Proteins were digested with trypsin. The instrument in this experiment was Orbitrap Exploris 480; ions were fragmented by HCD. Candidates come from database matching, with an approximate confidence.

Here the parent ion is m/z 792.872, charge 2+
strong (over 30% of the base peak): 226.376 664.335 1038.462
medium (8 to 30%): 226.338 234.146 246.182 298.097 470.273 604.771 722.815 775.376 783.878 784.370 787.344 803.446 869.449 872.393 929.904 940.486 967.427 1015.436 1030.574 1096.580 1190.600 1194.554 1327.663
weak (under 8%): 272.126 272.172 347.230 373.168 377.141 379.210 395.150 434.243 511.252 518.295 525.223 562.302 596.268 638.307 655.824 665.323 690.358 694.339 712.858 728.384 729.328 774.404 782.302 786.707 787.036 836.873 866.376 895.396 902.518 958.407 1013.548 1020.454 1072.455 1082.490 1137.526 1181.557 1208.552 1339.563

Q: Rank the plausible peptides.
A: C[+57.0215]PHC[+57.0215]QVLQQGMVK (confidence 0.90)

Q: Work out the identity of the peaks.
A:
246.182 → y2
298.097 → internal-HC[+57.0215]
377.141 → b3-H2O
395.150 → b3
434.243 → y4
525.223 → internal-HC[+57.0215]QV
562.302 → y5
604.771 → b10^2+
655.824 → y11-NH3^2+
664.335 → y11^2+
690.358 → y6
712.858 → y12^2+
782.302 → b6
783.878 → precursor-H2O^2+
784.370 → precursor-NH3^2+
803.446 → y7
895.396 → b7
902.518 → y8
1013.548 → y9-NH3
1030.574 → y9
1190.600 → y10
1208.552 → b10
1327.663 → y11
1339.563 → b11

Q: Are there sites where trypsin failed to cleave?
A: None.

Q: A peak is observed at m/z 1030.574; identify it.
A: Ion y9 is the peak at m/z 1030.574: the last 9 residues (QVLQQGMVK), charge 1+.

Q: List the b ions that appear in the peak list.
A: b3, b6, b7, b10 and b11.